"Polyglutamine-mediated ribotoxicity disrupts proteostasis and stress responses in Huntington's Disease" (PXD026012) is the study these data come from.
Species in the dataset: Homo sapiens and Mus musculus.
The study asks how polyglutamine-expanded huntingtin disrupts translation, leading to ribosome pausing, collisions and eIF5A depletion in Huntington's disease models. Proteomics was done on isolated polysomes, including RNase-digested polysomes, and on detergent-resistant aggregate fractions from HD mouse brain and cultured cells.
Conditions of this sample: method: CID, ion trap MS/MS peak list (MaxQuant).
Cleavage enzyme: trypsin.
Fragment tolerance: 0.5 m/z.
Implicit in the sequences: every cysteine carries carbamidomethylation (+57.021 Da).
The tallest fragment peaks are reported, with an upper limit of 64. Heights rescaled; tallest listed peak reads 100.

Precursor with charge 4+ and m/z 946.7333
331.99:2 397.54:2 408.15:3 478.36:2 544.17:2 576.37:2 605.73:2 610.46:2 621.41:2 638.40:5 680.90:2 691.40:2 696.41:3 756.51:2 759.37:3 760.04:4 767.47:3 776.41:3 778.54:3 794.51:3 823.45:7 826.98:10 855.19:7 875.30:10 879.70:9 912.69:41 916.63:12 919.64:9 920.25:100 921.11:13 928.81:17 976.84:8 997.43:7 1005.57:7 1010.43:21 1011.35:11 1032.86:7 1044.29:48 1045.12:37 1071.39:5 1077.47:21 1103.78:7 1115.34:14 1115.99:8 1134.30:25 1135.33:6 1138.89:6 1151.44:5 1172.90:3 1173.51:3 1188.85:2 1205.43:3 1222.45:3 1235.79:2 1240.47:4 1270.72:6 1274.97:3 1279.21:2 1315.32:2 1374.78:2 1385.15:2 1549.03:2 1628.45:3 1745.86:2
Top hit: LFSSLLCVFVAFSYSGSSVAQKVTQAQSSVSM(ox)PVR (confidence 60%)
Neutral mass: 3782.904 Da
Matched peaks: 1077.47 = y10; 1205.43 = y11; 767.47 = y14(2+); 916.63 = y17(2+); 920.25 = b8; 921.11 = b8 13C